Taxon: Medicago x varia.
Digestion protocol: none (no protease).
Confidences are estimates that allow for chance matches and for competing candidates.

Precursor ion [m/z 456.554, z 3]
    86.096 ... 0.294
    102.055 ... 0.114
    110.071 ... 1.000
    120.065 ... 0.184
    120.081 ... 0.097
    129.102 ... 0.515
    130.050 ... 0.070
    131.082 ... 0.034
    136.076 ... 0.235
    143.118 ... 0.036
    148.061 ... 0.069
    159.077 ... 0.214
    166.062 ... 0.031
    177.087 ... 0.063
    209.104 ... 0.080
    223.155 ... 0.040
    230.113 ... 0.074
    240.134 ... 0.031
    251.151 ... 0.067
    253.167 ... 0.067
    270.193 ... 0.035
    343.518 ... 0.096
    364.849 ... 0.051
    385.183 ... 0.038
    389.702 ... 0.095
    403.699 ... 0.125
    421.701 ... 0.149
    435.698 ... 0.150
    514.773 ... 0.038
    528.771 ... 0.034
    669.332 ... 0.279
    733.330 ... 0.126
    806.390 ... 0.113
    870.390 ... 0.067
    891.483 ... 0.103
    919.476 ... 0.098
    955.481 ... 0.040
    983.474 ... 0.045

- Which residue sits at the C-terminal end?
  Threonine [T].

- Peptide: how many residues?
  It contains 13 residues.

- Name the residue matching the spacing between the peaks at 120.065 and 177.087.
  Peak-to-peak difference 57.022; matches glycine (G), residue mass 57.021.

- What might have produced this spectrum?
  LRM[Oxidation]SGGDHIHAGT (near certain, 99%)

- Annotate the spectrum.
  110.071: imm H
86.096: imm L/I
669.332: b7-CH4SO+
159.077: y2-H2O+
120.065: y1+
435.698: b8++
733.330: b7+
102.055: y1-H2O+
806.390: b8-CH4SO+
919.476: b9-CH4SO+
209.104: HA internal
230.113: y3-H2O+
251.151: HI internal
870.390: b8+
253.167: b2-NH3+
177.087: y2+
983.474: b9+
223.155: HI-CO internal
955.481: a9+
385.183: y4+
270.193: b2+